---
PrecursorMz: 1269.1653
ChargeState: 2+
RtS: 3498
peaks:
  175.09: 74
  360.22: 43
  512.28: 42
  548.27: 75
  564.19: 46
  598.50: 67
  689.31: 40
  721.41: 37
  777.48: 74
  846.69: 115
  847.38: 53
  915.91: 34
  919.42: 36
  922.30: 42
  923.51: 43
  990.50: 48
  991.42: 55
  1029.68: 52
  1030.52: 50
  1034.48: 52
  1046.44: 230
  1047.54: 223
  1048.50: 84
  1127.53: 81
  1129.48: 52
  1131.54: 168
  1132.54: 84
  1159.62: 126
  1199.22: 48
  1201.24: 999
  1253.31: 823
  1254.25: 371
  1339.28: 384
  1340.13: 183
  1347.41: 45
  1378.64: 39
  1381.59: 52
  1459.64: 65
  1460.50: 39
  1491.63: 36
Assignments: 175.09 y1; 512.28 b4; 689.31 y6-18; 915.91 b17^2+; 919.42 y8; 1029.68 y9-18; 1131.54 a11; 1159.62 b11; 1378.64 y12
Peptide call: RILELSGSSSEDSEKVIAGLYQR, 90%
PTMs: none
Formula: C108H181N31O39
Precursor mass error: +1.1 ppm
From protein: DNA-dependent protein kinase catalytic subunit (PRKDC, P78527)
Position in protein: 3358-3380
Protein's organism: Homo sapiens

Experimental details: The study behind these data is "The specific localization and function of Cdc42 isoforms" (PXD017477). Sample species: Homo sapiens. Recorded for this sample: strain: HEK; material: cell lysate; extract: GFP-Trap immunoprecipitation, on-bead trypsin/LysC digest; time: 2 days after transfection. The proteins had been digested by trypsin. Which instrument and fragmentation? Orbitrap Fusion and HCD. Expect fragment mass errors of up to 0.5 m/z.